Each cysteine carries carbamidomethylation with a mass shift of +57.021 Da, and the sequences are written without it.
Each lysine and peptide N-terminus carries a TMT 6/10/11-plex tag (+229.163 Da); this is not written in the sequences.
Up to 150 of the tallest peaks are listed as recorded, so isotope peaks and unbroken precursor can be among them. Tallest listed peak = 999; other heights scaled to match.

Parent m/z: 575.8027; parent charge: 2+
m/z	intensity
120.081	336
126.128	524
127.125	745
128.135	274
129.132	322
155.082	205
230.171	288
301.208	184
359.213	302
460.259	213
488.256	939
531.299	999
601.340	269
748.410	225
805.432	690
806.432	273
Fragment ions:
b1 359.213
b2 488.256
b3 601.340
b4 748.410
b5 805.432
a2 460.259
internal-GP 155.082
immonium F 120.081
intact tag 230.171
tag reporter 126.128
tag reporter 127.125
tag reporter 128.135
tag reporter 129.132
b5 iso1 806.432
Best match: EEIFGPVM, confident, 99%
Modifications: only the fixed ones
Calculated monoisotopic mass: 1149.5943 Da
Matched intensity: 83%
Neutral mass: 1149.591 Da

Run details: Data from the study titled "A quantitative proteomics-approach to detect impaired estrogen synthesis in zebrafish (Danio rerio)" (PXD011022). organism=Danio rerio. Conditions of this sample: material: liver; time: 21 days exposure. Protein digestion was performed with trypsin. For these measurements the instrument was Q Exactive.